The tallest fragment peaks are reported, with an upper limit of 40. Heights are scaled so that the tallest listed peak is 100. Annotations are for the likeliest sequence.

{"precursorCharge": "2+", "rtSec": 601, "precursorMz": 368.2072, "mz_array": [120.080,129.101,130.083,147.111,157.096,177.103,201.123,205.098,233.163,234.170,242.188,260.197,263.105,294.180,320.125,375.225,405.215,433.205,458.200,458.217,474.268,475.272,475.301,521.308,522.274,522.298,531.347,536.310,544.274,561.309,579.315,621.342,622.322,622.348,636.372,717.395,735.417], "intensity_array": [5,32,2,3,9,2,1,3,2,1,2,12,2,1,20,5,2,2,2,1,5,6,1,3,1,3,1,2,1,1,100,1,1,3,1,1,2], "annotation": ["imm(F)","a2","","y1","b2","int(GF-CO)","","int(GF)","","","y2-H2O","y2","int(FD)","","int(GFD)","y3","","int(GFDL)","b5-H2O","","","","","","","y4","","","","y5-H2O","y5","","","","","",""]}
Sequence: GVGFDLK
Confidence: almost certain, 99%
Molecular formula: C34H54N8O10
Calculated monoisotopic mass: 734.3963 Da
Intensity explained: 84%
Bonds covered: 5 of 6
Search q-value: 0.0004
Observed mass: 734.400 Da
Residues the ladder does not order: G1-V2

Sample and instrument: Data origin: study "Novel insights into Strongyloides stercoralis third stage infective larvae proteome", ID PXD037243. Species: Strongyloides stercoralis. 10,000 iL3 lysed in RapiGest/TEAB with sonication; reduced (TCEP), alkylated (iodoacetamide), trypsin-digested, C18 cleanup. Micro-LC (Halo C18) and nano-LC (PepMap C18) with TripleTOF 5600+ DDA; searched with ProteinPilot/Mascot against S. stercoralis UniProt. Proteolysis: trypsin. Instrument for these spectra: TripleTOF 5600.